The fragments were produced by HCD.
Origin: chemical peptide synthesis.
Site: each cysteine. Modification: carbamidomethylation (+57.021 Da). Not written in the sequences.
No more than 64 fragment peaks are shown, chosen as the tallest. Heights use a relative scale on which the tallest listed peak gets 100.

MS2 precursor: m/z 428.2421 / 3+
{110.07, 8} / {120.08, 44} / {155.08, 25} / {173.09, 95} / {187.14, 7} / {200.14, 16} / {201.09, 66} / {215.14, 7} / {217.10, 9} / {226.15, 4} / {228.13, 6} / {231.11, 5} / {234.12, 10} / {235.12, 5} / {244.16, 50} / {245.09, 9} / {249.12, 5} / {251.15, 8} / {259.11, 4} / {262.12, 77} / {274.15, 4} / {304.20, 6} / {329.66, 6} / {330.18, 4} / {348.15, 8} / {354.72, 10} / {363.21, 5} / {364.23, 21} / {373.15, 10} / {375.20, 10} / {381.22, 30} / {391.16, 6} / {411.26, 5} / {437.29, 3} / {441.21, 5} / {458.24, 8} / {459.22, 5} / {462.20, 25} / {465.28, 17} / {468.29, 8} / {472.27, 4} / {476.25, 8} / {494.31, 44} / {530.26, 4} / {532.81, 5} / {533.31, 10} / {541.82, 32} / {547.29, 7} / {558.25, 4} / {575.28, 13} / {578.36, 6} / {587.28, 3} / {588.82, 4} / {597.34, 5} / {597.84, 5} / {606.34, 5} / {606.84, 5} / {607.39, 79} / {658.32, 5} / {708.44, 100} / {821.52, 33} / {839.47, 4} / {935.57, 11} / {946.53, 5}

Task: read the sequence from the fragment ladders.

The neutral mass is 1281.704 Da for the 3+ precursor at m/z 428.2421.

Here is the y series, read from the C-terminus and starting from water plus a proton (19.018):
y2 244.16: +225.14 = possibly K + P (order not shown)
y3 381.22: +137.06 = H
y4 494.31: +113.09 = L/I
y5 607.39: +113.08 = L/I
y6 708.44: +101.05 = T
y7 821.52: +113.08 = L/I
y8 935.57: +114.05 = N
From: last y ion; to: whole peptide (MH+); difference: 347.14 = a gap, left open

b ladder, read from the N-terminal end, beginning with a proton (1.007):
b2 201.09: +200.08 = possibly A + E (order not shown)
b3 348.15: +147.06 = F
b4 462.20: +114.05 = N
b5 575.28: +113.08 = L/I

These singly charged ions give only part of the sequence: (200.08 Da)FNLTLLH(225.14 Da). Read L as L or I.

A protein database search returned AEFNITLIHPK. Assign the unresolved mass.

Gap 200.08 -> AE (200.080)
Gap 225.14 -> PK (225.148)
Calculated mass 1281.708 Da; observed 1281.704 Da.

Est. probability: 99%
Matched peaks: H immonium (110.07) | F immonium (120.08) | a2 (173.09) | int. IT-CO (187.14) | int. NI-CO (200.14) | b2 (201.09) | int. IT (215.14) | y2-H2O (226.15) | int. NI (228.13) | int. FN-CO (234.12) | int. HP (235.12) | y2 (244.16) | int. IH (251.15) | int. FN (262.12) | y5++ (304.20) | b3 (348.15) | y6++ (354.72) | y3-H2O (363.21) | int. LIH (364.23) | int. EFN-H2O (373.15) | int. FNI (375.20) | y3 (381.22) | int. EFN (391.16) | y7++ (411.26) | b4 (462.20) | int. TLIH (465.28) | y8++ (468.29) | int. FNIT (476.25) | y4 (494.31) | y9-H2O++ (532.81) | y9-NH3++ (533.31) | y9++ (541.82) | a5 (547.29) | b5-NH3 (558.25) | b5 (575.28) | y10-H2O++ (597.34) | y10-H2O++ isotope (597.84) | y10++ (606.34) | y10++ isotope (606.84) | y5 (607.39) | b6-H2O (658.32) | y6 (708.44) | y7 (821.52) | y8 (935.57)